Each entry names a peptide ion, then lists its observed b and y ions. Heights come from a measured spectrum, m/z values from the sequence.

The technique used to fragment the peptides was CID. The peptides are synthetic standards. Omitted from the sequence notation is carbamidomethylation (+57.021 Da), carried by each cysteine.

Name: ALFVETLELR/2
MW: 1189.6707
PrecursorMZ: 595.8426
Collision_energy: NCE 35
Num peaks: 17
175.1190 3 y1
185.1284 9 b2
288.2030 27 y2
332.1969 40 b3
417.2456 58 y3
431.2653 39 b4
503.7820 95 y8++
530.3297 31 y4
560.3079 34 b5
631.3774 52 y5
661.3555 17 b6
760.4199 100 y6
774.4396 24 b7
859.4883 63 y7
903.4822 19 b8
1006.5568 62 y8
1016.5663 16 b9

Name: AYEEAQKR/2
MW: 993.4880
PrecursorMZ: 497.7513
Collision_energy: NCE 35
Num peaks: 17
175.1190 20 y1
235.1077 43 b2
251.6584 3 y4++
303.2139 17 y2
316.1797 7 y5++
364.1503 13 b3
380.7010 59 y6++
410.6954 3 b7++
431.2725 22 y3
462.2327 87 y7++
493.1929 3 b4
502.3096 18 y4
564.2300 8 b5
631.3522 89 y5
692.2886 6 b6
760.3948 100 y6
820.3835 4 b7

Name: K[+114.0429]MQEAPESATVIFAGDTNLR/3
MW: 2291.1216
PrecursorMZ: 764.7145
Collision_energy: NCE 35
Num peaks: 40
288.2030 4 y2
374.1856 2 b2
402.2459 7 y3
447.2274 2 y8++
502.2442 2 b3
503.2936 14 y4
543.7479 3 b9++
594.2717 6 b10++
603.8275 2 y11++
618.3206 24 y5
631.2868 5 b4
639.3461 1 y12++
643.8059 26 b11++
675.3420 100 y6
682.8621 4 y13++
700.3480 28 b12++
702.3239 23 b5
746.3792 40 y7
747.3834 10 y14++
773.8821 8 b13++
795.9097 6 y15++
799.3767 1 b6
809.4007 59 b14++
831.4283 2 y16++
837.9114 26 b15++
893.4476 38 y8
895.4249 12 b16++
895.9496 8 y17++
928.4193 4 b7
945.9487 10 b17++
959.9789 2 y18++
1002.9702 9 b18++
1006.5316 23 y9
1015.4513 3 b8
1059.5122 16 b19++
1086.4884 3 b9
1105.6000 2 y10
1187.5361 1 b10
1286.6045 4 b11
1399.6886 1 b12

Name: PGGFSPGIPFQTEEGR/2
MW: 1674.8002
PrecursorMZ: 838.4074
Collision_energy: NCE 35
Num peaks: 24
359.1714 3 b4
361.1830 1 y3
446.2034 9 b5
490.2256 1 y4
543.2562 1 b6
591.2733 3 y5
600.2776 3 b7
615.8093 3 y11++
659.3253 3 y12++
713.3617 26 b8
719.3318 3 y6
732.8595 1 y13++
789.8810 4 y15++
810.4145 4 b9
866.4003 2 y7
957.4828 2 b10
963.4531 100 y8
1076.5371 3 y9
1085.5415 2 b11
1133.5586 4 y10
1186.5891 1 b12
1230.6113 45 y11
1317.6433 8 y12
1444.6743 1 b14

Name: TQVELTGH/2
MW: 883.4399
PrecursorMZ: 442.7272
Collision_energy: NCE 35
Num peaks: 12
156.0768 2 y1
213.0982 5 y2
230.1135 52 b2
314.1459 7 y3
328.1741 1 y6++
329.1819 17 b3
392.2034 4 y7++
427.2299 10 y4
458.2245 3 b4
556.2725 35 y5
571.3086 3 b5
655.3409 100 y6

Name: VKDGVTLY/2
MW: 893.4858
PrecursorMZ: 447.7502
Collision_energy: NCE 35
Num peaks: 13
182.0812 54 y1
228.1707 18 b2
295.1652 15 y2
343.1976 12 b3
357.2133 6 b7++
396.2129 21 y3
400.2191 4 b4
495.2813 1 y4
499.2875 35 b5
600.3351 17 b6
667.3297 25 y6
713.4192 100 b7
795.4247 10 y7

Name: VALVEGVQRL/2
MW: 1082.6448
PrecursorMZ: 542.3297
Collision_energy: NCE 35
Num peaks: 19
171.1128 6 b2
284.1969 25 b3
288.2030 13 y2
383.2653 21 b4
400.7349 2 y7++
416.2616 22 y3
457.2769 33 y8++
476.7823 100 b9++
492.7955 2 y9++
512.3079 27 b5
515.3300 9 y4
569.3293 7 b6
572.3515 54 y5
668.3978 13 b7
701.3940 68 y6
796.4564 9 b8
800.4625 26 y7
913.5466 12 y8
952.5574 3 b9

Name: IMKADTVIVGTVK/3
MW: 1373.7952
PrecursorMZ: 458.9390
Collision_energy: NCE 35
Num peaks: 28
147.1128 4 y1
245.1318 5 b2
246.1812 6 y2
252.1630 10 y5++
280.1490 2 b5++
308.7050 47 y6++
330.6729 3 b6++
347.2289 4 y3
358.2393 10 y7++
373.2268 6 b3
380.2071 29 b7++
404.2504 61 y4
408.7631 3 y8++
436.7491 35 b8++
444.2639 8 b4
486.2834 25 b9++
501.7951 4 y10++
503.3188 78 y5
514.7941 7 b10++
559.2908 6 b5
565.3179 22 b11++
614.8521 6 b12++
616.4028 100 y6
631.3629 13 y12++
660.3385 20 b6
715.4713 4 y7
759.4069 48 b7
872.4910 14 b8